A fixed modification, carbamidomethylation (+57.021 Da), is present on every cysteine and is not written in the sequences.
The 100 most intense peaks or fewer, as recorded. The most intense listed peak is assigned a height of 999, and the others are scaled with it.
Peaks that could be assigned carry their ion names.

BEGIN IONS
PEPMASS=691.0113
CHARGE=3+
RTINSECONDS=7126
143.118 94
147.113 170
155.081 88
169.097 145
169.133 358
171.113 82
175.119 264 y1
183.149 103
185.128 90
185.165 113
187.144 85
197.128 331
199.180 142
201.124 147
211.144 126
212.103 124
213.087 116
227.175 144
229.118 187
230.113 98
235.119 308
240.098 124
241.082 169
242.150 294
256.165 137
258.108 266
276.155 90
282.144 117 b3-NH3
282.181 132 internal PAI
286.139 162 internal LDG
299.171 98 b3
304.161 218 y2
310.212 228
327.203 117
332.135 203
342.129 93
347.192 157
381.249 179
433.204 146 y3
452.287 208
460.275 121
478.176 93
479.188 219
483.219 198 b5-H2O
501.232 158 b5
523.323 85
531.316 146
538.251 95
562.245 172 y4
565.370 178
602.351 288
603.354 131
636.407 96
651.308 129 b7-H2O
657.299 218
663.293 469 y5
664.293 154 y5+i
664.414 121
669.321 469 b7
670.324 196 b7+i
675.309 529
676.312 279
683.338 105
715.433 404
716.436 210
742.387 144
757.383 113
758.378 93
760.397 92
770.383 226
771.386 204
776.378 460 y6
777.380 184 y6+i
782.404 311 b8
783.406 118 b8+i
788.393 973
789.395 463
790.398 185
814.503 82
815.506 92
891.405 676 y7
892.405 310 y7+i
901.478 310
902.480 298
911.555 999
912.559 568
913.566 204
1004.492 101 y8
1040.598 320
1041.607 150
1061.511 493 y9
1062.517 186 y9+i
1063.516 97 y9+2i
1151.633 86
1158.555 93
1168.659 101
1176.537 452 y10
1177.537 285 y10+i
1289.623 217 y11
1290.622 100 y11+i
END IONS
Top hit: QAVSDPAILDGLDLTEEER (99%)
Modifications: none; Molecular formula: C87H143N23O35; Share of listed intensity explained: 33%; Bond coverage: 14 of 18; Protein match: Eukaryotic translation initiation factor 2 subunit 1 (eif2s1b, A0A8C4IF41); Residues: 155-173
Likely also present: HPDEPVLLQEPVIAALAEK, 3+, precursor 690.38. Ions: 147.113: y1, 235.119: b2, 276.155: y2, 347.192: y3, 460.275: y4, 479.188: b4, 531.316: y5, 602.351: y6, 675.309: b6, 715.433: y7, 788.393: b7, 814.503: y8, 901.478: b8, 911.555: y9, 1040.598: y10, 1168.659: y11

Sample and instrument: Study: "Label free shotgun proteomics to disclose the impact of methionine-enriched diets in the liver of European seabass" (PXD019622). The sample comes from Dicentrarchus labrax. Recorded for this sample: material: liver; time: 85 days of feeding. Enzymatic digestion was performed using trypsin. Data acquired on Q Exactive.